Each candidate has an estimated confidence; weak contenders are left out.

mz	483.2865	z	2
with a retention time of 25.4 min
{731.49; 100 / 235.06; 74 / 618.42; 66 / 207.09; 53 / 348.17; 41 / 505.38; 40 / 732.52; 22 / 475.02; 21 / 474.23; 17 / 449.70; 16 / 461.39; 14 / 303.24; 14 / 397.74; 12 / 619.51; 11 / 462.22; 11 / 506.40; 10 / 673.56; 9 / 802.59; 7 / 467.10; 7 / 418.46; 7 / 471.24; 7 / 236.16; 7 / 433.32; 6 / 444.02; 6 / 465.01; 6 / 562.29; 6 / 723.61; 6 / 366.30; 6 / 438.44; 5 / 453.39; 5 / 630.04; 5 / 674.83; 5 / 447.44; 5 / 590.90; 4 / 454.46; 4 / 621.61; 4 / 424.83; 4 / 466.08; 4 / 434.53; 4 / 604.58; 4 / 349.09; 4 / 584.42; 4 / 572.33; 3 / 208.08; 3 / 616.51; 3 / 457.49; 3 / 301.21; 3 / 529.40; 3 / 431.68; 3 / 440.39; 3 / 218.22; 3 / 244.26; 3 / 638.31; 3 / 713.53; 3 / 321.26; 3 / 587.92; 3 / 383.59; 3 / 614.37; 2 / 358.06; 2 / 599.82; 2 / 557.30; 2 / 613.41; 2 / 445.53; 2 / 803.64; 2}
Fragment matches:
731.49: y7
235.06: b2
618.42: y6
207.09: a2
348.17: b3
505.38: y5
732.52: y7+i
474.23: precursor-H2O^2
461.39: b4
619.51: y6+i
506.40: y5+i
802.59: y8
218.22: y2
713.53: y7-H2O
803.64: y8+i
Plausible peptides:
  YAILSTVAK | 0.99
Chemical formula: C45H76N10O13
Monoisotopic mass: 964.5593 Da
Mass error: -0.9 ppm
Bond coverage: 5 of 8
Taxon: Trypanosoma brucei
Measured neutral mass: 964.558 Da

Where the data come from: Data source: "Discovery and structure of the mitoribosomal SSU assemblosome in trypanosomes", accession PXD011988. The sample was taken from Trypanosoma brucei brucei TREU927. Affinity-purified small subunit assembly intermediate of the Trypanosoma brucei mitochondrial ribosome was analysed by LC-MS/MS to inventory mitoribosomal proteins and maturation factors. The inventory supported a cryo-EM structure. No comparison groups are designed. The sample: strain: TREU927; material: affinity-purified mitoribosomal small subunit assembly intermediate. Proteolysis was carried out with trypsin. Acquisition was done on LTQ Orbitrap Elite. Fragments were measured at unit resolution, so match them within 0.5 m/z.